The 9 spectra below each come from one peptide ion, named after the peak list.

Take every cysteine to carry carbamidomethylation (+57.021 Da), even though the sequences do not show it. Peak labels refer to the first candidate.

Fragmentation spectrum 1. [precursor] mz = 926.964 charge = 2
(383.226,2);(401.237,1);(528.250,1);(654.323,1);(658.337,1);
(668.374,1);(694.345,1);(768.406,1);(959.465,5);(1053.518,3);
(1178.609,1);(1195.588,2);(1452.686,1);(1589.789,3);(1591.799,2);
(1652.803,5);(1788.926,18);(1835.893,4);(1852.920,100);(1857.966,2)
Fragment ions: 383.226 b4-H2O; 401.237 b4; 528.250 y4; 658.337 b6; 959.465 y8; 1178.609 b11; 1195.588 y10; 1452.686 y12; 1652.803 y14; 1852.920 precursor
Assignment: SITVEQHVGNIFM[+15.9949]FSK [fairly high, 90%]
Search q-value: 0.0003; Source protein: Thioredoxin-related transmembrane protein 2 (Tmx2, Q9D710); Observed mass: 1851.913 Da

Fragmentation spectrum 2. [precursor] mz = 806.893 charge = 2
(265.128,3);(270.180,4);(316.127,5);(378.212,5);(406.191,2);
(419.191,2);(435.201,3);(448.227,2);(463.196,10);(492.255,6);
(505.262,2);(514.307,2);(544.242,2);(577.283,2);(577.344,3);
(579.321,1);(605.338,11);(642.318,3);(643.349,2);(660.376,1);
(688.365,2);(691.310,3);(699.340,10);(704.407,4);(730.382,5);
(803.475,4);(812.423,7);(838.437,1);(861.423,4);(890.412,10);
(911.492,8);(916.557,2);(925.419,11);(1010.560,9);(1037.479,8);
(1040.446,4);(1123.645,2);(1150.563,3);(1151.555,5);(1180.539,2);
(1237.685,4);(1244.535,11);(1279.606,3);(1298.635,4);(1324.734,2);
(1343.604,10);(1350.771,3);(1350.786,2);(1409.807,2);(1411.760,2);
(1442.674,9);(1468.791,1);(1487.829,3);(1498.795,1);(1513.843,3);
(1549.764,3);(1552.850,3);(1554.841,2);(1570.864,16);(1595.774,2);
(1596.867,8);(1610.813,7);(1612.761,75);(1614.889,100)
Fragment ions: 270.180 b3; 544.242 y4; 688.365 b7; 691.310 y5; 861.423 y7-CH4SO; 925.419 y7; 1040.446 y8; 1180.539 y10-CH4SO; 1244.535 y10; 1279.606 y11-CH4SO; 1343.604 y11; 1442.674 y12
Assignment: AVVVGFDPHFSYM[+15.9949]K [fairly high, 90%]
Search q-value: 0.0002; Source protein: Glycerol-3-phosphate phosphatase (Pgp, Q8CHP8); Observed mass: 1611.771 Da

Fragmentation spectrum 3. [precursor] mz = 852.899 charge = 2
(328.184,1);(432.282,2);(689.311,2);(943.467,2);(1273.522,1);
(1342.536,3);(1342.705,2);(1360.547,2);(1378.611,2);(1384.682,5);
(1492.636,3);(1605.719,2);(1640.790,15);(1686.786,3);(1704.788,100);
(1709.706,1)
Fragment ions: 328.184 b3; 432.282 y4; 689.311 y12++; 943.467 y8; 1273.522 b11; 1342.536 b12-H2O; 1360.547 b12; 1492.636 y13; 1605.719 y14; 1704.788 precursor
Assignment: VLDAESM[+15.9949]HDCVSVVK [fairly high, 90%]
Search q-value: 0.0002; Source protein: E3 ubiquitin-protein ligase HUWE1 (Huwe1, Q7TMY8); Observed mass: 1703.783 Da

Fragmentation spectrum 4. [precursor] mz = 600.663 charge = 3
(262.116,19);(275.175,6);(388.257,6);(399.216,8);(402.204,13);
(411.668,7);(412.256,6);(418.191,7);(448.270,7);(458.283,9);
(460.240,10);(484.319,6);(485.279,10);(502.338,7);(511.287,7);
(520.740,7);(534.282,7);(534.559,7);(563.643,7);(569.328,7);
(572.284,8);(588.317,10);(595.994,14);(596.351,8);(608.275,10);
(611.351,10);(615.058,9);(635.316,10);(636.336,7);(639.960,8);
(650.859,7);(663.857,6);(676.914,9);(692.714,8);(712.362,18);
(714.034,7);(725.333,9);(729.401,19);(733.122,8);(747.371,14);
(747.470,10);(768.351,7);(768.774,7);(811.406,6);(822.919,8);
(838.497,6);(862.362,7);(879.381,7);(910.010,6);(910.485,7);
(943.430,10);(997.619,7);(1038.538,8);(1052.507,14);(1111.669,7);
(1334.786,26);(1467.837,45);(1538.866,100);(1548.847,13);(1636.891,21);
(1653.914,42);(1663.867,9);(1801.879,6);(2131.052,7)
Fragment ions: 262.116 b2; 275.175 y2; 388.257 y3; 484.319 y4-NH3; 676.914 y11++; 747.470 y6; 997.619 y8; 1111.669 y9; 1467.837 y12; 1538.866 y13
Assignment: FNADQLNHLFVLIQK [high, 99%]
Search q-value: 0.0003; Source protein: Ubiquitin carboxyl-terminal hydrolase 24 (Usp24, B1AY13); Observed mass: 1798.967 Da

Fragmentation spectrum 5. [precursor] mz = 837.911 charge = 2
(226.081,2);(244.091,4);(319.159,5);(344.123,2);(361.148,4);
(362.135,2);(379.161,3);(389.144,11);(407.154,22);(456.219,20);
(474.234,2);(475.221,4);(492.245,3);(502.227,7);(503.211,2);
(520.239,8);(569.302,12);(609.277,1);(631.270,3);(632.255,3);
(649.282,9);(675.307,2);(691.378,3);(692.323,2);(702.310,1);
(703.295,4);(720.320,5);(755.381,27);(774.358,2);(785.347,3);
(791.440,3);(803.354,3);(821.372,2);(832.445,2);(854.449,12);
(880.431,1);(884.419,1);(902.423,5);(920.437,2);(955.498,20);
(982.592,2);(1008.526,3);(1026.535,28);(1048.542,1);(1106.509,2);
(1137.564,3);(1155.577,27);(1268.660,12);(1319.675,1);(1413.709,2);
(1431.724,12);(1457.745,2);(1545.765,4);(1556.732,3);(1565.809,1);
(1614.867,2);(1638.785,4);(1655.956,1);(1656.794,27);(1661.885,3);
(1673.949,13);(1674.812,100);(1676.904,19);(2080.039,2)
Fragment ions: 226.081 b2-H2O; 244.091 b2; 319.159 y3; 379.161 a3; 389.144 b3-H2O; 407.154 b3; 456.219 y4; 492.245 a4; 502.227 b4-H2O; 503.211 b4-NH3; 520.239 b4; 569.302 y5; 631.270 b5-H2O; 632.255 b5-NH3; 649.282 b5; 692.323 a6; 702.310 b6-H2O; 703.295 b6-NH3; 720.320 b6; 755.381 y6; 803.354 b7-H2O; 821.372 b7; 854.449 y7; 902.423 b8-H2O; 920.437 b8; 955.498 y8; 1008.526 y9-H2O; 1026.535 y9; 1106.509 b9; 1137.564 y10-H2O; 1155.577 y10; 1268.660 y11; 1413.709 y12-H2O; 1431.724 y12; 1545.765 y13; 1674.812 precursor
Assignment: ENYLEATVWIHGDK [high, 99%]
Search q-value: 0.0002; Source protein: Exosome complex exonuclease RRP44 (Dis3, Q9CSH3); Observed mass: 1673.807 Da

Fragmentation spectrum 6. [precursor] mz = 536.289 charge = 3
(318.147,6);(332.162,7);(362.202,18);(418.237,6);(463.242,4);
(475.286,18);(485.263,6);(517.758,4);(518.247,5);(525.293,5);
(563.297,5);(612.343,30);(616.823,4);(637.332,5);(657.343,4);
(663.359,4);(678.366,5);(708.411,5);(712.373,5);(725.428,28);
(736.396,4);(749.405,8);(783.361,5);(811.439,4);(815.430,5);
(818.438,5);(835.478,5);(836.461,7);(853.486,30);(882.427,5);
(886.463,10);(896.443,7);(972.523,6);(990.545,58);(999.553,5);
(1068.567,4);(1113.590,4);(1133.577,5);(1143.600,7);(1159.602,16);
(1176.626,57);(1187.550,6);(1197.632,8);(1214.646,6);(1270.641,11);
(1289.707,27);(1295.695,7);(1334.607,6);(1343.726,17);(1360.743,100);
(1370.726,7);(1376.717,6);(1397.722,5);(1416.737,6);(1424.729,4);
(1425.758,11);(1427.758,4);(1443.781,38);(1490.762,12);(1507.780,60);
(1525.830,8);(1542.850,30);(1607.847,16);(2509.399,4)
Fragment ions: 318.147 b3; 332.162 M[+15.9949]AL internal; 362.202 y3; 418.237 y7-H2O++; 475.286 y4; 612.343 y5; 725.428 y6; 835.478 y7-H2O; 836.461 y7-NH3; 853.486 y7; 882.427 b7; 990.545 y8; 1068.567 b9-CH4SO; 1159.602 y9-NH3; 1176.626 y9; 1289.707 y10; 1295.695 b11-CH4SO; 1343.726 y11-NH3; 1360.743 y11; 1443.781 y12-CH4SO; 1490.762 y12-NH3; 1507.780 y12
Assignment: VM[+15.9949]ALWHQLHINTK [high, 99%]
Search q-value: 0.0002; Source protein: Microtubule-actin cross-linking factor 1, isoforms 1/2/3/4 (Macf1, Q9QXZ0); Observed mass: 1605.845 Da

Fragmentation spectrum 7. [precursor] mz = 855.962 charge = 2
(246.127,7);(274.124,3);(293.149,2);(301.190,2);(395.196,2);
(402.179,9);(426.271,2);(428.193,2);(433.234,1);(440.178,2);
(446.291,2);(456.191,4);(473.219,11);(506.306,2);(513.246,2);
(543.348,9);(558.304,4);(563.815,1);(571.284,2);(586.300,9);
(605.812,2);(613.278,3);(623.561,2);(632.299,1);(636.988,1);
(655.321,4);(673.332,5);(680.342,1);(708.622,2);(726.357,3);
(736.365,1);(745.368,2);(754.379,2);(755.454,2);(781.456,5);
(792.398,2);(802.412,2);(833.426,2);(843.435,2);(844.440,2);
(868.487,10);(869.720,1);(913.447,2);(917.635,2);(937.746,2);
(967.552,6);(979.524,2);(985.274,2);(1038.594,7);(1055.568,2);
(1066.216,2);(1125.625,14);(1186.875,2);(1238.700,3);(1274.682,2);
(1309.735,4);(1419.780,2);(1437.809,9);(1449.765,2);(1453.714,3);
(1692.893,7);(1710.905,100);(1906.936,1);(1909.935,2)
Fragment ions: 246.127 a2; 274.124 b2; 402.179 b3; 426.271 LQAL internal; 446.291 y4; 456.191 b4-NH3; 473.219 b4; 543.348 y5; 558.304 a5; 586.300 b5; 655.321 b6-H2O; 673.332 b6; 726.357 b7-H2O; 781.456 y7; 843.435 b8; 868.487 y8; 913.447 b9-NH3; 967.552 y9; 1038.594 y10; 1125.625 y11; 1238.700 y12; 1309.735 y13; 1419.780 y14-H2O; 1437.809 y14; 1710.905 precursor
Assignment: CLQALSAVSTHPSIVK [high, 99%]
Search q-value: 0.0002; Source protein: MMS19 nucleotide excision repair protein homolog (Mms19, Q9D071); Observed mass: 1709.909 Da

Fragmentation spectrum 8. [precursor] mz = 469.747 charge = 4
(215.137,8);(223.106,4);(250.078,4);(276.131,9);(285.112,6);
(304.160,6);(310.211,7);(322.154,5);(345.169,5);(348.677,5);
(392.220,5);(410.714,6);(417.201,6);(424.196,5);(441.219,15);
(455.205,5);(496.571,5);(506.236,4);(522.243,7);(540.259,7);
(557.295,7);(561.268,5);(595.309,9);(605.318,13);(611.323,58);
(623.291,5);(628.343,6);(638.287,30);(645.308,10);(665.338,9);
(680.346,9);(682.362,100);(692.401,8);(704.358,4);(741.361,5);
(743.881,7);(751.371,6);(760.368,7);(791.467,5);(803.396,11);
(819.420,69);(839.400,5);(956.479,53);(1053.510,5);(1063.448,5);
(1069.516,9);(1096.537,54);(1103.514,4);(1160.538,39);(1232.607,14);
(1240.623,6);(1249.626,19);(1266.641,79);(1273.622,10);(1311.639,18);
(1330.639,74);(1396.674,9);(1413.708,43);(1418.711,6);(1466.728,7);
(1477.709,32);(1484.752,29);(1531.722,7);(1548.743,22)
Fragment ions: 215.137 b2; 276.131 AFG internal; 304.160 y2; 310.211 b3-H2O; 424.196 y3-NH3; 441.219 y3; 455.205 IGM[+15.9949]H internal; 611.323 y5; 665.338 y6-NH3; 682.362 y6; 819.420 y7; 956.479 y8; 1096.537 y10-CH4SO; 1103.514 y9; 1160.538 y10; 1266.641 y12-CH4SO; 1273.622 y11; 1330.639 y12; 1413.708 y13-CH4SO; 1477.709 y13; 1484.752 y14-CH4SO; 1531.722 y14-NH3; 1548.743 y14
Assignment: LTLAFGIGM[+15.9949]HHAGLHER [high, 99%]
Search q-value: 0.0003; Source protein: Activating signal cointegrator 1 complex subunit 3 (Ascc3, E9PZJ8); Observed mass: 1874.959 Da

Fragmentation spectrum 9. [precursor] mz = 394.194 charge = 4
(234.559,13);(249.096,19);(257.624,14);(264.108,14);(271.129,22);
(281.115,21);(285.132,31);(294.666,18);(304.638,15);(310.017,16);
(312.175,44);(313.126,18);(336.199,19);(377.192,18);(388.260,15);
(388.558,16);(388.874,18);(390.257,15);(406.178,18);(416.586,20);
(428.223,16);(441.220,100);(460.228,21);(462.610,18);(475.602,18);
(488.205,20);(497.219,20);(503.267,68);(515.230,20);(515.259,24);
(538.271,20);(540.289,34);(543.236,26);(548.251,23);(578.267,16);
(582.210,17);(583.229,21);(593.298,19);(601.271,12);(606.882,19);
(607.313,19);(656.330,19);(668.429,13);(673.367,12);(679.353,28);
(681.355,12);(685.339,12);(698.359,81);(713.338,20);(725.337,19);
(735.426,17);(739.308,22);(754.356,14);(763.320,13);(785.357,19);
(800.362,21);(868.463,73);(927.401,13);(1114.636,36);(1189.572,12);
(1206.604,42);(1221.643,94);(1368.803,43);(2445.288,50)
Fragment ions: 312.175 y2; 441.220 y3; 503.267 y9++; 538.271 y10-NH3++; 540.289 y4; 698.359 y6; 763.320 b7; 868.463 y8; 1189.572 y11-NH3; 1206.604 y11
Assignment: YGFNSHGLSAVEHR [high, 99%]
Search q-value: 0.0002; Source protein: Dihydroorotate dehydrogenase (quinone), mitochondrial (Dhodh, O35435); Observed mass: 1572.747 Da

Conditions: Sample organism: Mus musculus. Digestion was done with trypsin. Source instrument: timsTOF Pro. The peak lists were processed by MaxQuant, which moves fragments of known charge to their 1+ m/z.